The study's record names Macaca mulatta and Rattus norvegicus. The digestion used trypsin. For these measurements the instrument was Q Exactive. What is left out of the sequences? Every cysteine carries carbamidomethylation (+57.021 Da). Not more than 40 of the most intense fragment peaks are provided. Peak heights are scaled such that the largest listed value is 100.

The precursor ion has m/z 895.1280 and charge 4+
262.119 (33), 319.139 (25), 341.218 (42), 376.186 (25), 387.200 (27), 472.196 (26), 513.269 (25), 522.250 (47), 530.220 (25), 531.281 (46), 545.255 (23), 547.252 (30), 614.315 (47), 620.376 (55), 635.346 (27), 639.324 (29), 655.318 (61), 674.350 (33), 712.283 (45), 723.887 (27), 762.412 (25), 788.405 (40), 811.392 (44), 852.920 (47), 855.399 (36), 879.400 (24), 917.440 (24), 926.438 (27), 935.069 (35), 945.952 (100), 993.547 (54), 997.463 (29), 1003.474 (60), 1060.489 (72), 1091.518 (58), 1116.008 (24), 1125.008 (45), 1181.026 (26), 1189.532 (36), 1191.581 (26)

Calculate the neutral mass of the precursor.
3576.483 Da = 4 × (m/z − 1.00728).

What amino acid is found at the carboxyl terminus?
Lysine, K.

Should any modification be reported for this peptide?
Yes, it is modified: phosphorylation on S8.

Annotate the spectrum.
522.250 is y6; 635.346 is y7 +I; 879.400 is y9 +DE; 1191.581 is y12 +PSK; 674.350 is y13++ +R; 723.887 is y14++ +V; 788.405 is y15++ +E; 852.920 is y16++ +E; 917.440 is y17++ +E; 945.952 is y18++ +G; 1003.474 is y19++ +D; 1060.489 is y20++ +N; 1125.008 is y21++ +E; 1189.532 is y22++ +E; 935.069 is y25+++ +S(ph)EE; 376.186 is b3 +DLF; 547.252 is b5 +NG; 1116.008 is y21-H2O++; 1181.026 is y22-NH3++; 530.220 is b5-NH3; 262.119 is internal-FN; 319.139 is internal-FNG

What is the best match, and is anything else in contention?
* DLFNGLDS(ph)EEEENDGEEEVRPSKDEIGSSSGK, 0.99